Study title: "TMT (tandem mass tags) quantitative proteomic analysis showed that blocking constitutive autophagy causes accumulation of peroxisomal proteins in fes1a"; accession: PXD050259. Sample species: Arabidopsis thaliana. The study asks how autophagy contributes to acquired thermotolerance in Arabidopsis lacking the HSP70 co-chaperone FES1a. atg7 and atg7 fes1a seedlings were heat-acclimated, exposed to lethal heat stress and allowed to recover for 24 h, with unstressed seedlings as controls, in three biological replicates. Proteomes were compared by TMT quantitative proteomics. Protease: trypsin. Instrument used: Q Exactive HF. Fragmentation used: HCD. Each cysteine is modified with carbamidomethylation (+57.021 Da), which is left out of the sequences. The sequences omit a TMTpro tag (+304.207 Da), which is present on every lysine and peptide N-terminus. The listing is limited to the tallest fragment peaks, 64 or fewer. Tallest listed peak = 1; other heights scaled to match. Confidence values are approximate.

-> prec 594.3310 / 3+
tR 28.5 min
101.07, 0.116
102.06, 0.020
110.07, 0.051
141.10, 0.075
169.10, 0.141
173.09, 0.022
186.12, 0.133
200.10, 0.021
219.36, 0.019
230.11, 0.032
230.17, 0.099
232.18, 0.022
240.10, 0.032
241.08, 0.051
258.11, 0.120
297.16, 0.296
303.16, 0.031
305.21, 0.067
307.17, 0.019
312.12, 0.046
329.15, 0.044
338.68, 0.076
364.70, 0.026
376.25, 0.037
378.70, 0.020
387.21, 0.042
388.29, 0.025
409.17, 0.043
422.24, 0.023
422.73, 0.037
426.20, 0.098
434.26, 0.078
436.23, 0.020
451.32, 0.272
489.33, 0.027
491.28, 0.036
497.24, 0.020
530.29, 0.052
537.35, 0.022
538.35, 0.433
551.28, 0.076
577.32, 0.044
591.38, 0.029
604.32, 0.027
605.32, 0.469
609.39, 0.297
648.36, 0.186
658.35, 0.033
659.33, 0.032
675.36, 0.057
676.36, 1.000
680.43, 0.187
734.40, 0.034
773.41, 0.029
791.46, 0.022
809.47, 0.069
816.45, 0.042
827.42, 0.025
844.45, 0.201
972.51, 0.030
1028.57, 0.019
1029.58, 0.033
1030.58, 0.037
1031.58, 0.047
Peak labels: 451.32 -> y1+; 538.35 -> y2+; 609.39 -> y3+; 680.43 -> y4+; 809.47 -> y5+; 434.26 -> b1+; 491.28 -> b2+; 605.32 -> b3+; 676.36 -> b4+; 773.41 -> b5+; 844.45 -> b6+; 972.51 -> b7+; 591.38 -> y3-H2O+; 791.46 -> y5-H2O+; 658.35 -> b4-H2O+; 659.33 -> b4-NH3+; 827.42 -> b6-NH3+; 577.32 -> a3+; 648.36 -> a4+; 816.45 -> a6+; 141.10 -> int(AP-CO); 169.10 -> int(AP); 200.10 -> int(AQ); 230.11 -> int(AAS); 240.10 -> int(QE-H2O); 258.11 -> int(QE); 297.16 -> int(PAQ); 329.15 -> int(AQE); 426.20 -> int(PAQE); 497.24 -> int(PAQEA); 101.07 -> immonium Q; 102.06 -> immonium E; 305.21 -> whole tag
First choice: EGNAPAQEAASK (fairly confident)
Chemical formula: C63[13C]14H127N17[15N]4O26 | Bond coverage: 11 of 11 | Precursor neutral mass: 1779.971 Da | Order not shown by the fragments: none